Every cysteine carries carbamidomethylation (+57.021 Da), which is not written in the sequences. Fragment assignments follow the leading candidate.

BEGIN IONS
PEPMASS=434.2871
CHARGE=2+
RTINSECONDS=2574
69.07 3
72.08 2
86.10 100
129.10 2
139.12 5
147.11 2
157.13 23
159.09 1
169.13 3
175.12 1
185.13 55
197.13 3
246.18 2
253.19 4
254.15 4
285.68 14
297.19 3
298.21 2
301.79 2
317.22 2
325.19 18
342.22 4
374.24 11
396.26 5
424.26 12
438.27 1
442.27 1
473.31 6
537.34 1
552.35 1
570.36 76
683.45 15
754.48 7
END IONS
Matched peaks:
- 147.11: y1 +K
- 246.18: y2 +V
- 317.22: y3 +A
- 374.24: y4 +G
- 473.31: y5 +V
- 570.36: y6 +P
- 285.68: y6++
- 683.45: y7 +I
- 342.22: y7++
- 754.48: y8 +A
- 185.13: b2 +IA
- 298.21: b3 +I
- 129.10: y1-H2O
- 157.13: a2
- 169.13: int(PV-CO)
- 197.13: int(PV)
- 254.15: int(PVG)
- 325.19: int(PVGA)
- 424.26: int(PVGAV)
- 72.08: imm. V
- 86.10: imm. L/I
Ranking:
  IAIPVGAVK | 99%
Formula: C41H74N10O10
Monoisotopic mass: 866.5589 Da
Matched intensity: 93%
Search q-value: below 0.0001
Protein's organism: Sordaria macrospora
Neutral mass: 866.560 Da
Stretches of unproven order: none

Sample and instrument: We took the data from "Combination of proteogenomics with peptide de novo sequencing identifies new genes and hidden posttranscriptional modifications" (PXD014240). The sample is from Sordaria macrospora. The sample: strain: R19027 (wild type); genotype: wild type; genome: PRJNA391581; material: mycelium; time: 7 days; medium: BMM liquid medium; method: trypsin digestion, pH 8. Protein cleavage by trypsin.